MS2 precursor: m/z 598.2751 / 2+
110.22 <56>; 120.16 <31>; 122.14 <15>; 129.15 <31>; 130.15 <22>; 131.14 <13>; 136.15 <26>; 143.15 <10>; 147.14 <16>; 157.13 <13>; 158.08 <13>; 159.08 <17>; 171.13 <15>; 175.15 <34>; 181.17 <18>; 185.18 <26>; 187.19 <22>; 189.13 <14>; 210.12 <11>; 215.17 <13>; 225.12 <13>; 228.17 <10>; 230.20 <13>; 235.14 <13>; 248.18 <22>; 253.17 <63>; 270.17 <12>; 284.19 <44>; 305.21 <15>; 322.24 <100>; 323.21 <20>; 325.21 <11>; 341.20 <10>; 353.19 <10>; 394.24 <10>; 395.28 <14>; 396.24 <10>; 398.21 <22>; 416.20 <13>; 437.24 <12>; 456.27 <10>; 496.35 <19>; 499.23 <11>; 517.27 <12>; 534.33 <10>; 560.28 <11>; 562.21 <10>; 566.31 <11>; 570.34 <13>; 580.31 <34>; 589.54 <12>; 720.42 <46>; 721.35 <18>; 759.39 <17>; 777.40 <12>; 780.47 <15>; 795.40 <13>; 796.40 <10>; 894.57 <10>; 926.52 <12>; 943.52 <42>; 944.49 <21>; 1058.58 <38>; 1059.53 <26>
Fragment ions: 175.15 y_1; 322.24 y_2; 437.24 y_3; 566.31 y_4; 780.47 y_6; 943.52 y_7; 1058.58 y_8; 253.17 b_2; 416.20 b_3; 517.27 b_4; 759.39 b_6; 157.13 y_1-H2O; 305.21 y_2-NH3; 926.52 y_7-NH3; 235.14 b_2-H2O; 398.21 b_3-H2O; 499.23 b_4-H2O; 225.12 a_2; 589.54 precursor-H2O^2; 120.16 immonium F; 136.15 immonium Y; 944.49 y_7 iso1; 1059.53 y_8 iso1
Top hit: HDYTIEDFR
Chance of being right: 99%
Runners-up: none
Mods: none
Elemental formula: C53H74N14O18
Monoisotopic mass: 1194.5306 Da
Precursor mass error: +4.3 ppm
Explained intensity: 44%
Bond coverage: 8 of 8
From protein: Dynein heavy chain, putative (Tb07.29K4.310, Q57VT8)
Residues: 306-314
Observed mass: 1194.536 Da
Residues the ladder does not order: none

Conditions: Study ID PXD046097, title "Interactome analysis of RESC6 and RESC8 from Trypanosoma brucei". The sample comes from Trypanosoma brucei. Sample conditions: strain: procyclic form 29-13; material: mitochondrial extract; extract: streptavidin pulldown of biotinylated proteins; genotype: RESC8-TurboID, RESC14 RNAi. Proteolysis: trypsin. Instrument and fragmentation method: Orbitrap Fusion Lumos, HCD. Fragment tolerance: 0.5 m/z.